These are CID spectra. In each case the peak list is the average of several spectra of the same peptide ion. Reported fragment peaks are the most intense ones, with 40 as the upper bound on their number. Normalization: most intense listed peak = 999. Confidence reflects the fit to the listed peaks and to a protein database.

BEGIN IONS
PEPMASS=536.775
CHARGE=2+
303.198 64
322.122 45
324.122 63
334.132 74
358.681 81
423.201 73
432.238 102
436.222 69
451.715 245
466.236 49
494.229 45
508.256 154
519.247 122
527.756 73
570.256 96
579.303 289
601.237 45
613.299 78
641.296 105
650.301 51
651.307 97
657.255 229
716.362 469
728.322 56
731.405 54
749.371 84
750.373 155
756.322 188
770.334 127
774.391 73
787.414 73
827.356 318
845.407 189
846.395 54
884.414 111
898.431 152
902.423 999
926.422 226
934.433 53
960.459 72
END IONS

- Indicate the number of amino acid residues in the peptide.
  10 residues long.

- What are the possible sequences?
  GIGEHFEGVK [0.99]

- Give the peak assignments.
  y3 at 303.198; y4 at 432.238; y5 at 579.303; y6 at 716.362; y6^2 at 358.681; y7 at 845.407; y7^2 at 423.201; y8 at 902.423; y8^2 at 451.715; y9^2 at 508.256; b5 at 494.229; b6 at 641.296; b7 at 770.334; b8 at 827.356; b9 at 926.422; y8-H2O at 884.414; a5 at 466.236; a6 at 613.299; a9 at 898.431; prec-H2O^2 at 527.756; internal-GEH at 324.122; internal-FEG at 334.132

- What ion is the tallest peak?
  That's y8 at m/z 902.423, in other words the last 8 residues (GEHFEGVK), charge 1+.

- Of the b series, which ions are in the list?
  b5, b6, b7, b8 and b9.

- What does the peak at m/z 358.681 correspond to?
  For m/z 358.681, the assignment is y6^2: the last 6 residues (HFEGVK), charge 2+.

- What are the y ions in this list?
  y3, y4, y5, y6, y7, y8 and y9.